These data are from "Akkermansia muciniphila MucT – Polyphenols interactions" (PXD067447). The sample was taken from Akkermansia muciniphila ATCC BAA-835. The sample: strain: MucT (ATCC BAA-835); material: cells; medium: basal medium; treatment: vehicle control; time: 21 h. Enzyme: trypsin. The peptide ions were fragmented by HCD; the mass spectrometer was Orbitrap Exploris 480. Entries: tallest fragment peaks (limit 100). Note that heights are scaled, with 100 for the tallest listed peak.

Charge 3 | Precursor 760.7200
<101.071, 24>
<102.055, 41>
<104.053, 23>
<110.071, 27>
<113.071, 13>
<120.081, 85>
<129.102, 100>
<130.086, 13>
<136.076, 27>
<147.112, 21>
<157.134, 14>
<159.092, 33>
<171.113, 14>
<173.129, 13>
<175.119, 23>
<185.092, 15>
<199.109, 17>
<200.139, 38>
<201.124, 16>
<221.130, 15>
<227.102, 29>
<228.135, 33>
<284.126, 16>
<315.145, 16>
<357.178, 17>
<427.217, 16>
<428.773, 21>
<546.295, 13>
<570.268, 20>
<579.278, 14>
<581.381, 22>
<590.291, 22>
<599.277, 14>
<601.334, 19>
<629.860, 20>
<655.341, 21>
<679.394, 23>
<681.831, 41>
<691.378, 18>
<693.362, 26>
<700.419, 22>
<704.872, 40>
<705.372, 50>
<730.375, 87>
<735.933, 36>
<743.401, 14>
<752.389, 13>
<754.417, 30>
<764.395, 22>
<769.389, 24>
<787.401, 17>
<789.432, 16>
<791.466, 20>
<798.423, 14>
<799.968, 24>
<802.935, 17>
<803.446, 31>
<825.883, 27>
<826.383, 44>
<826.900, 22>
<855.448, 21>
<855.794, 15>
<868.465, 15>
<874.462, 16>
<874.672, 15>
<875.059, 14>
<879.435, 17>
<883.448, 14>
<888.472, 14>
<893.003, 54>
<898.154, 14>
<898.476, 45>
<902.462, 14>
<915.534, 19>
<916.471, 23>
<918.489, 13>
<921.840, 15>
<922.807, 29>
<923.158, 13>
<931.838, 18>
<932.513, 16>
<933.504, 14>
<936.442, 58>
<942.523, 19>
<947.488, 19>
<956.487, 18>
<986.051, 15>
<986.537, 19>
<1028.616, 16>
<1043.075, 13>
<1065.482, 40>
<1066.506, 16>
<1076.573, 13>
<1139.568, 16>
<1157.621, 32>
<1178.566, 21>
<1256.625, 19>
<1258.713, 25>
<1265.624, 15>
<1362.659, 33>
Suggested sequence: NLETFLSLPSLEGDAFEQAAK 0.99
Mods: none
Precursor mass error: +2.6 ppm
Explained intensity: 30%
Protein: L-fucose transporter (Amuc_1833, B2UN40)
Position in protein: 509-529
Organism: Akkermansia muciniphila
Stretches of unproven order: N1-L2, T4-L8, E17-A20
Ion assignments: y1-H2O at 129.102, F immonium at 120.081, y9 at 936.442, y13++ at 681.831, E immonium at 102.055, y10 at 1065.482, a2 at 200.139, b2 at 228.135, y13 at 1362.659, y6 at 693.362, Q immonium at 101.071, y7 at 764.395, y1 at 147.112, y11 at 1178.566, y8 at 879.435, b7-H2O at 787.401, b3 at 357.178, y2-NH3 at 201.124, internal PSLE at 427.217, y12 at 1265.624, b8 at 918.489, y1-NH3 at 130.086, y5 at 546.295